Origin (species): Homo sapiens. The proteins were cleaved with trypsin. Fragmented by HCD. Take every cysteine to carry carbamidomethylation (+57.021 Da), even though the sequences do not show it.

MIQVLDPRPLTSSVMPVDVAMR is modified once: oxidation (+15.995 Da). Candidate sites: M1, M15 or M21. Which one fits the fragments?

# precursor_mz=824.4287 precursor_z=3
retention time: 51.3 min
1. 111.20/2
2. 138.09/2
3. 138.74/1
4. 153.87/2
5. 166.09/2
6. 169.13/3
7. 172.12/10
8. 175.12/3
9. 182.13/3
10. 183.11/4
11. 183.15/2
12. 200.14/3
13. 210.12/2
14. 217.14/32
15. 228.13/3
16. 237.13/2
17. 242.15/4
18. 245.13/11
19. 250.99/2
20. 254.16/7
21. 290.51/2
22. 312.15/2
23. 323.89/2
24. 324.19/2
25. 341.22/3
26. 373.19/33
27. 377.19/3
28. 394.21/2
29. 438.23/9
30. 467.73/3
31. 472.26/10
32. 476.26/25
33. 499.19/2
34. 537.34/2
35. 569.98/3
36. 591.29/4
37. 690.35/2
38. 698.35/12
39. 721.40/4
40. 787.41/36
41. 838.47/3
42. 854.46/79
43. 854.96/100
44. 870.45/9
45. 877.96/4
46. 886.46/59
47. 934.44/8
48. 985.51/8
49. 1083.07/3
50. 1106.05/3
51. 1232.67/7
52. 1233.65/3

The modification lies on M15, hence MIQVLDPRPLTSSVM[Oxidation]PVDVAMR. Fits M15, not M21: y4 at 476.26, y5 at 591.29 and y7 at 787.41. The ions b2 at 245.13, b3 at 373.19 and y16++ at 886.46 fit M15 and not M1.

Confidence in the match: secure
Peak annotations: 175.12 -> y1, 200.14 -> int QV-CO, 217.14 -> a2, 228.13 -> int QV, 242.15 -> int IQ, 245.13 -> b2, 254.16 -> int PR, 312.15 -> int PVD, 341.22 -> int IQV, 373.19 -> b3, 377.19 -> y3, 394.21 -> y7++, 467.73 -> y8++, 472.26 -> b4, 476.26 -> y4, 591.29 -> y5, 690.35 -> y6, 787.41 -> y7, 854.46 -> y16-CH4SO++, 854.96 -> y16-CH4SO++ iso1, 870.45 -> y8-CH4SO, 877.96 -> y16-NH3++, 886.46 -> y16++, 934.44 -> y8